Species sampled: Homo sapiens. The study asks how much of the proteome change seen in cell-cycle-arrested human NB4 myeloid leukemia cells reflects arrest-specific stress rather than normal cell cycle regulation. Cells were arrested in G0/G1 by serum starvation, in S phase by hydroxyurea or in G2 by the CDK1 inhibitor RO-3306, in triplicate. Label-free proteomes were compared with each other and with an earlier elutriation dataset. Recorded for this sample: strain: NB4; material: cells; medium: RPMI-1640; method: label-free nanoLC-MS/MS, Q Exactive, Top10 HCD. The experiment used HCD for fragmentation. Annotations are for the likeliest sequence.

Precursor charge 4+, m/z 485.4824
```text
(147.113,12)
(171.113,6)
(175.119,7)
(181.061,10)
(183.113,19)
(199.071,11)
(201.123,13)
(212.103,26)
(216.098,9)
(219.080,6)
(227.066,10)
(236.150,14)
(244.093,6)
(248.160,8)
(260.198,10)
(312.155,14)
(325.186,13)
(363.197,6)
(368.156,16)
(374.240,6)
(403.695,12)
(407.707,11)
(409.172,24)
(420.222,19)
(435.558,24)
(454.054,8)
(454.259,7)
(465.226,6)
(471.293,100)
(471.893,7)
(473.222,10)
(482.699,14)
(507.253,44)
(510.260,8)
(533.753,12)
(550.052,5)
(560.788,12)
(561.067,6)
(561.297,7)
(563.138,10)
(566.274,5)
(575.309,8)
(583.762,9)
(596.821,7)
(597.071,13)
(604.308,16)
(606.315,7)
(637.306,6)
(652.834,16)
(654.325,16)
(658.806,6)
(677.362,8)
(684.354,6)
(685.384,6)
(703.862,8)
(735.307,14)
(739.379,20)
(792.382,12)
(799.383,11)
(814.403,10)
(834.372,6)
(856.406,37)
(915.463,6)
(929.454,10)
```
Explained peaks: 175.119 y1; 363.197 y3; 420.222 y4; 507.253 y5; 606.315 y6; 677.362 y7; 792.382 y8; 929.454 y9; 465.226 y9^2+; 533.753 y10^2+; 654.325 y12^2+; 703.862 y13^2+; 739.379 y14^2+; 244.093 b2; 227.066 b2-NH3; 216.098 a2
Candidates:
1. NEAM[Oxidation]AVLQHHDAVSGTSR, almost certain, 99%
Modifications: oxidation on M4; Molecular formula: C78H127N27O29S; Theoretical neutral mass: 1937.9014 Da; Mass error: -0.5 ppm; Intensity explained: 24%; Order not shown by the fragments: N1-E2, A3-M4, L7-Q8, T16-S17